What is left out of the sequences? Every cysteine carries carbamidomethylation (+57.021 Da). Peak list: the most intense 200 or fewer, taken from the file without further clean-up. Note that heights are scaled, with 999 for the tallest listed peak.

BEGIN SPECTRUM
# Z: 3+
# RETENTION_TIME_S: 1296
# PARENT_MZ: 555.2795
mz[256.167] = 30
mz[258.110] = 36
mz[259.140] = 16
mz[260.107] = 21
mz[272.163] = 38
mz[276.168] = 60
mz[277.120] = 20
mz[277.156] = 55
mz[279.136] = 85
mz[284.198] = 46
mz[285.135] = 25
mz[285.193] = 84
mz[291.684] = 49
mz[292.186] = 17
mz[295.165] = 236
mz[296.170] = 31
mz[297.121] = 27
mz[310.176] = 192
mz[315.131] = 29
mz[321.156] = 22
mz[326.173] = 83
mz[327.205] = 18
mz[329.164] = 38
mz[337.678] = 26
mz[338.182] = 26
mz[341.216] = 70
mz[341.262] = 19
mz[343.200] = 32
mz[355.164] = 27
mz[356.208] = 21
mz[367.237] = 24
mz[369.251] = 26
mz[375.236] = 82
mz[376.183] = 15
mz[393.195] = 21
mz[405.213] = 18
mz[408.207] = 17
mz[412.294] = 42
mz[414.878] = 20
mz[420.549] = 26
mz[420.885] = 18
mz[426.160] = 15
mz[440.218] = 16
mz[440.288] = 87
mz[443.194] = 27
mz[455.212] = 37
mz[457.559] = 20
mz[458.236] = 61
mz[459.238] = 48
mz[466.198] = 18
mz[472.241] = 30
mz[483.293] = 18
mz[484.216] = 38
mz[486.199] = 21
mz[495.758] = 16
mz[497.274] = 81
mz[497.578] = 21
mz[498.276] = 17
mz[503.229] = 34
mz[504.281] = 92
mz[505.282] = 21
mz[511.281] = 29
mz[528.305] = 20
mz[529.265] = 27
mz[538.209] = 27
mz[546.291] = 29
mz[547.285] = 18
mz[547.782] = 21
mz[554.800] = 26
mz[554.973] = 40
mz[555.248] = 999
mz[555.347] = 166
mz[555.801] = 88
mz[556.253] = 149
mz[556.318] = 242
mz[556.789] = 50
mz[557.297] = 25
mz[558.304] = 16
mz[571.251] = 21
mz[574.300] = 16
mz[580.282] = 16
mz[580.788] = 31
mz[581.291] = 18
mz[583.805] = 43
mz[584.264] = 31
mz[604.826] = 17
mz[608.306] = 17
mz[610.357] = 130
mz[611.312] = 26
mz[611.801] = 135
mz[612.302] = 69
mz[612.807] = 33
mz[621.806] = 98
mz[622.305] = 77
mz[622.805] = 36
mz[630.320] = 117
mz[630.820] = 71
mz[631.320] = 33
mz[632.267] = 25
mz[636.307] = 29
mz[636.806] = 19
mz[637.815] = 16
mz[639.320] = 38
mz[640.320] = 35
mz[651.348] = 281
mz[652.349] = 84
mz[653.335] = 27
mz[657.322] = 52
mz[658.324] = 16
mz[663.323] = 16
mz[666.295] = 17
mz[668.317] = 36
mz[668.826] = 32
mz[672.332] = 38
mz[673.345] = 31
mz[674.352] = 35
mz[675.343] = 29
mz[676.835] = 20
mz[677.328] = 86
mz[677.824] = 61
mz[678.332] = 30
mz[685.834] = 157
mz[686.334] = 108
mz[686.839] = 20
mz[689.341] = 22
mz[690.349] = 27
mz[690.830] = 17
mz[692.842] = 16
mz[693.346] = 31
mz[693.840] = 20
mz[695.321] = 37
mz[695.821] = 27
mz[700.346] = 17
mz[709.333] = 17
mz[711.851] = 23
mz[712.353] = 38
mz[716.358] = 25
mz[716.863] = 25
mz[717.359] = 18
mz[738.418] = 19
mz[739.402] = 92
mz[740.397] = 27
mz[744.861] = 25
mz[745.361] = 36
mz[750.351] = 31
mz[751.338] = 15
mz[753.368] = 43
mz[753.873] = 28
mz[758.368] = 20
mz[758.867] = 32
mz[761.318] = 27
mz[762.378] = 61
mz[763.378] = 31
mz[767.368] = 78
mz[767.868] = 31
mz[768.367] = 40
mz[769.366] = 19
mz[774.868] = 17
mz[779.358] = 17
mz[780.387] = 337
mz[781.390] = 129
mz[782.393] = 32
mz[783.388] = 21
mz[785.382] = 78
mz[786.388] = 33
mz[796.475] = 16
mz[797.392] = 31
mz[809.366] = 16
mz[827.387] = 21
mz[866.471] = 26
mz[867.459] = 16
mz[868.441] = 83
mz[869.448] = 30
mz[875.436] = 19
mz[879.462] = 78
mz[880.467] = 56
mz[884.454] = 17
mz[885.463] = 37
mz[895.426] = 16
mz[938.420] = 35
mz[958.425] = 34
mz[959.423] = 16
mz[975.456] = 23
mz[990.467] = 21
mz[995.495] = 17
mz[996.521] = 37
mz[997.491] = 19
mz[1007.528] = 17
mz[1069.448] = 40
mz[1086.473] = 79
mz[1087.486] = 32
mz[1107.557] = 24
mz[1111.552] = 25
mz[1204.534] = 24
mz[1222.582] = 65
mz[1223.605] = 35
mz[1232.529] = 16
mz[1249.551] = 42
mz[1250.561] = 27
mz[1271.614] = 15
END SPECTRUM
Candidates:
#1 TLQEGQQVEFEVTR: 99%
Modifications: none | Molecular formula: C71H114N20O26 | Calculated monoisotopic mass: 1662.8213 Da | Error: -2.8 ppm | Share of listed intensity explained: 22% | Protein match: Cold-shock protein CspB (cspB, Q1D1L2) | Organism: Myxococcus xanthus | Measured neutral mass: 1662.817 Da
Ions assigned: 780.39 y_6, 651.35 y_5, 781.39 y_6+i, 504.28 y_4, 652.35 y_5+i, 326.17 y_5(2+), 375.24 y_3, 785.38 b_7, 767.37 b_7-H2O, 879.46 y_7, 762.38 y_6-H2O, 276.17 y_2, 880.47 y_7+i, 657.32 b_6, 768.37 b_7-H2O+i, 639.32 b_6-H2O, 455.21 b_4-NH3, 786.39 b_7+i, 343.20 b_3, 782.39 y_6+2i, 763.38 y_6-H2O+i, 472.24 b_4, 315.13 int QEG, 297.12 int QEG-H2O, 529.27 b_5, 716.36 y_12-H2O(2+), 716.86 y_12-H2O(2+)+i, 505.28 y_4+i, 769.37 b_7-H2O+2i, 717.36 y_12-H2O(2+)+2i, 995.50 b_9-H2O, 884.45 b_8, 1007.53 y_8, 259.14 y_2-NH3, 658.32 b_6+i, 495.76 y_8-NH3(2+), 1271.61 b_11-H2O

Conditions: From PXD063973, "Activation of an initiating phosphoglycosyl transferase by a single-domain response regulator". Organism: Myxococcus xanthus DK 1622. Sample details: strain: DK1622 background; material: cells. Peptides were generated by digestion with trypsin. The fragmentation method was HCD, and the measurements were made on Orbitrap Exploris 480.